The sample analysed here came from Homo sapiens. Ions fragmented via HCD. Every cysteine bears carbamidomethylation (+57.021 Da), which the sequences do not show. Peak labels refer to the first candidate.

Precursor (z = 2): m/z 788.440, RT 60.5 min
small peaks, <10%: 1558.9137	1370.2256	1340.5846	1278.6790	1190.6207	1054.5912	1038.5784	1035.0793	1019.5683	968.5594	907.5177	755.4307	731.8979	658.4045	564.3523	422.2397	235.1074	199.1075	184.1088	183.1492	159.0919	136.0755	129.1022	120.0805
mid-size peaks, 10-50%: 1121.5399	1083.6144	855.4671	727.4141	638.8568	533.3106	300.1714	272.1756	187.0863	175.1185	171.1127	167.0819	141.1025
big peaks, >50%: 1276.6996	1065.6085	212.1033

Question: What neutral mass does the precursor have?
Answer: Applying (m/z − 1.00728) × 2 yields 1574.865 Da.

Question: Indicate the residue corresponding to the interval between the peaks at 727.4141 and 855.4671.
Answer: Gap 128.0530: glutamine (Q), residue mass 128.0586.

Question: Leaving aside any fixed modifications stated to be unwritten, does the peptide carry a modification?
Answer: Negative.

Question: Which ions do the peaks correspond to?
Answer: 136.08 = immonium Y, 159.09 = immonium W, 175.12 = y1, 184.11 = internal PN-CO, 212.10 = internal PN, 272.18 = a2, 300.17 = b2, 422.24 = internal PNPL, 533.31 = y8²⁺, 564.35 = y4, 638.86 = y10²⁺, 727.41 = y5, 731.90 = y11²⁺, 855.47 = y6, 968.56 = y7, 1065.61 = y8, 1276.70 = y10

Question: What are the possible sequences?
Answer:
* LWPNPLQYYLLR - 99%